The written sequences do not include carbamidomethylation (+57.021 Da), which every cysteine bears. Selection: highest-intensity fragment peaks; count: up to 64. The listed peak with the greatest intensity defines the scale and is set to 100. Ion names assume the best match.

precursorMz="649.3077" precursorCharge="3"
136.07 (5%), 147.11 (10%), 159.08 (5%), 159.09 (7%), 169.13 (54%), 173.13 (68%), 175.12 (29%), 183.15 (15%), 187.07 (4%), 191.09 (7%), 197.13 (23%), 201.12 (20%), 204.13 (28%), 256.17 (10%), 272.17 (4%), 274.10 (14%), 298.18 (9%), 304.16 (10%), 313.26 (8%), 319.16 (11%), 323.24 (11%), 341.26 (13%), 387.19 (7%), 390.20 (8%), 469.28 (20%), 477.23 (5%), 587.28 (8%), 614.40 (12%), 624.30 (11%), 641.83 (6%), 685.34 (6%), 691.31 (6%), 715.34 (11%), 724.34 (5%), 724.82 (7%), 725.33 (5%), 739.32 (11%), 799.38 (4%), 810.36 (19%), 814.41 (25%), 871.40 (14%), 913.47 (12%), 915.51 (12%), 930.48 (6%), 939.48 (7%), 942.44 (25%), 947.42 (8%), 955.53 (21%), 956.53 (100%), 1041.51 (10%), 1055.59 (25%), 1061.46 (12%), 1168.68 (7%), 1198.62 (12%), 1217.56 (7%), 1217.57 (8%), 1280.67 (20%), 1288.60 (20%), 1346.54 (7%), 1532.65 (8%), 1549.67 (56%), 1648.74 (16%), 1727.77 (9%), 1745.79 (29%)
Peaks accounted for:
y1 +K: 147.11
y2 +G: 204.13
y3 +D: 319.16
y4 +A: 390.20
y5 +S: 477.23
y6 +F: 624.30
y7 +D: 739.32
y8 +A: 810.36
y9 +H: 947.42
y10 +N: 1061.46
y12 +GV: 1217.56
y13 +A: 1288.60
y14²⁺ +C: 724.82
y15 +T: 1549.67
y16 +V: 1648.74
y17 +P: 1745.79
b2 +TV: 201.12
b3 +P: 298.18
y15-NH3: 1532.65
y17-H2O: 1727.77
a2: 173.13
int(SAD): 274.10
Best candidate: TVPVTCAGVNHADFSADGK - 99%
Mods: only the fixed ones
Calculated mass: 1944.9000 Da
Intensity explained: 39%
Bond coverage: 16 of 18
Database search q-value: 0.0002
Species: Streptomyces rimosus

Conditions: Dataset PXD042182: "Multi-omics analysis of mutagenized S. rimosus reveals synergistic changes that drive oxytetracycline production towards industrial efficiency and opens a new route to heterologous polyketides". The sample under study is from Streptomyces rimosus subsp. rimosus. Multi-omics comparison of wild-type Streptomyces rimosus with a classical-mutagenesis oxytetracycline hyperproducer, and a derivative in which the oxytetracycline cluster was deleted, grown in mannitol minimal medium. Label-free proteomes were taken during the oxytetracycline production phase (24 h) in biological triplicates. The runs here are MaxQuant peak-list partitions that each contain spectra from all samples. The digestion used trypsin. Spectrometer: Q Exactive HF. These are deconvoluted peaks, so an ion of higher charge, the precursor included, can appear at its 1+ m/z.